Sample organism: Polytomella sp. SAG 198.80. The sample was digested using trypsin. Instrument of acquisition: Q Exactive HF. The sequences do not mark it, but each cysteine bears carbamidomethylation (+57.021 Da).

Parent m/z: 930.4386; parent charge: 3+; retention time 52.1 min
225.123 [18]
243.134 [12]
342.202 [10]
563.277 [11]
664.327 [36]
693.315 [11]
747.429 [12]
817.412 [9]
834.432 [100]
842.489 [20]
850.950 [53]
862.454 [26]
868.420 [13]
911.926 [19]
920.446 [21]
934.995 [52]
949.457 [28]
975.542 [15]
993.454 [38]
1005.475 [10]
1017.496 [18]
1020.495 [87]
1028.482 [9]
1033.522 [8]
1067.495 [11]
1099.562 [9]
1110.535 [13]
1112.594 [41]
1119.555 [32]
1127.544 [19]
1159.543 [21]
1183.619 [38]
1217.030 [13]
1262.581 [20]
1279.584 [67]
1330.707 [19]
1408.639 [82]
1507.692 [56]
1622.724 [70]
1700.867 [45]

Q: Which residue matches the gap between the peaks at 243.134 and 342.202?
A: gap=99.068; residue=valine (V); residue mass=99.068

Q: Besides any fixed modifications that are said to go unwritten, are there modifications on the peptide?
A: Yes. Modification entry: acetylation on the N-terminus.

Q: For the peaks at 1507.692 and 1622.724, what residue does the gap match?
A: A gap of 115.032 fits aspartate (D), residue mass 115.027.

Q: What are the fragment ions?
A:
mz,ion
563.277,y4+
664.327,y5+
834.432,y7+
949.457,y8+
1020.495,y9+
1119.555,y10+
1279.584,y11+
1408.639,y12+
1507.692,y13+
1622.724,y14+
868.420,y15++
911.926,y16++
993.454,y17++
243.134,b2+
342.202,b3+
817.412,y7-NH3+
1262.581,y11-NH3+
225.123,b2-H2O+

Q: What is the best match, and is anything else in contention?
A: [+42.0106]-SLVNSNFYSIDVECVADGITHNHR
Confidence: 99%

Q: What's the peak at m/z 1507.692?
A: The peak at m/z 1507.692 belongs to y13+, i.e. the last 13 residues (VECVADGITHNHR), charge 1+.